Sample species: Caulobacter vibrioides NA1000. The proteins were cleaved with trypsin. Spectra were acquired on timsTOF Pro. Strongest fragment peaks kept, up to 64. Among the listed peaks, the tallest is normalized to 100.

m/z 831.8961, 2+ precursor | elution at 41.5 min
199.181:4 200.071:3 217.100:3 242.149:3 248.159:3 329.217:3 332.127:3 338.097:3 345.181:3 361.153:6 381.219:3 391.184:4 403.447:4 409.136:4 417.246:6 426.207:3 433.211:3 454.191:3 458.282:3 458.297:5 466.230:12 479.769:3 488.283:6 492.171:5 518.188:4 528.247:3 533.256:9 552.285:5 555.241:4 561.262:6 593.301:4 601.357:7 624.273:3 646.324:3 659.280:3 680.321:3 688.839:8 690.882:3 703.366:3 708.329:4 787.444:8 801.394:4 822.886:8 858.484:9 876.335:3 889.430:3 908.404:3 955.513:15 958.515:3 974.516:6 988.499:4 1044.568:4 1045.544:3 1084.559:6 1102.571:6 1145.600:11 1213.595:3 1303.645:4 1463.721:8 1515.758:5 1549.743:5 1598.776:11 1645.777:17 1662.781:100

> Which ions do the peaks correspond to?
217.100 (a2) | 332.127 (b3) | 417.246 (y3) | 454.191 (b5-CH4SO) | 488.283 (y4) | 518.188 (b5) | 555.241 (b6-CH4SO) | 601.357 (y5) | 787.444 (y6) | 822.886 (prec-H2O++) | 858.484 (y7) | 876.335 (b9) | 955.513 (y8-H2O) | 1044.568 (y9) | 1145.600 (y10) | 1515.758 (y14) | 1662.781 (prec)

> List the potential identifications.
M(+15.99)PSDATADAWLAELR
Confidence: 99%
Close rivals: none